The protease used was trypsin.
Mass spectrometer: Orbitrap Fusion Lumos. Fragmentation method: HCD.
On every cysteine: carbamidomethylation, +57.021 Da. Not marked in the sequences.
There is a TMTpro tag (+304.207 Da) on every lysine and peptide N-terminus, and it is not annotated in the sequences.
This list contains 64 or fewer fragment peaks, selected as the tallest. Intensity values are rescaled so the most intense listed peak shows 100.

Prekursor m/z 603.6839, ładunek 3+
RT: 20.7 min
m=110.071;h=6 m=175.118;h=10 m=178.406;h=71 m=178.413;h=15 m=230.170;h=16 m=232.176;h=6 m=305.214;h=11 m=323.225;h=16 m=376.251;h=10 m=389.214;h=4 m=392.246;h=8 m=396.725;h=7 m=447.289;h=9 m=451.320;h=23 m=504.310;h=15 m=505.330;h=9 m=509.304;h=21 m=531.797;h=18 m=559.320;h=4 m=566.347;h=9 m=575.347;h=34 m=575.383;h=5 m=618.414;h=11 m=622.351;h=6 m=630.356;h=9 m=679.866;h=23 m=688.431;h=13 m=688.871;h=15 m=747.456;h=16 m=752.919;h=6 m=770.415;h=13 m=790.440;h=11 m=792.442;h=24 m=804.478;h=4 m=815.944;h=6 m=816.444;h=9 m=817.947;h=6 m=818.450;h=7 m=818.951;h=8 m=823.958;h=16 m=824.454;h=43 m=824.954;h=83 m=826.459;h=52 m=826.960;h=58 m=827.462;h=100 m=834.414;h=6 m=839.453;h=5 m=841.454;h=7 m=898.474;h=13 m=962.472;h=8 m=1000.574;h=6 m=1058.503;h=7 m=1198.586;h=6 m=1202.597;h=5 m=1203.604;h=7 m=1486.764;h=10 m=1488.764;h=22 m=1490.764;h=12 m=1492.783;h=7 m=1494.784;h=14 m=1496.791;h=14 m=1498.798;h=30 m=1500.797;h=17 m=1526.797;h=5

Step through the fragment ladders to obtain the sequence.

Neutral mass 1808.030 Da (precursor m/z 603.6839, 3+).

y series, read from the C-terminus, starting from water plus a proton (19.018):
y1 451.320: +432.302 = K(+304.21)
y2 566.347: +115.027 = D
y4 792.442: +226.095 = a gap (could be E + P, in either order)
MH+ minus the last y ion: 1016.60 = a gap, not read here

b series, N-terminal end first, starting from the mass of a proton (1.007):
b1 392.246: +391.239 = S with the terminal +304.21
b2 505.330: +113.084 = L/I
b3 618.414: +113.084 = L/I
b4 747.456: +129.042 = E
b5 804.478: +57.022 = G

Between the cleavages of b 804.478 and y 792.442, by the precursor mass: 213.12 = a gap (could be G + R, or N + V, in either order)

Together the steps give SLLEG(213.12 Da)(226.095 Da)DK, with each open stretch written as its mass. Read L as L or I.

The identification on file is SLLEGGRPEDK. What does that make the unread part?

- GR: calculated 213.123, observed 213.12
- PE: calculated 226.095, observed 226.095
Total: 1808.029 Da calculated, 1808.030 Da from the precursor.

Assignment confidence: 0.99
What each peak is:
792.442 → y4
679.866 → b10^2
451.320 → y1
509.304 → b7^2
531.797 → y7^2
747.456 → b4
305.214 → intact tag
618.414 → b3
505.330 → b2
566.347 → y2
392.246 → b1
396.725 → y4^2
1000.574 → b7-NH3
622.351 → b9^2
804.478 → b5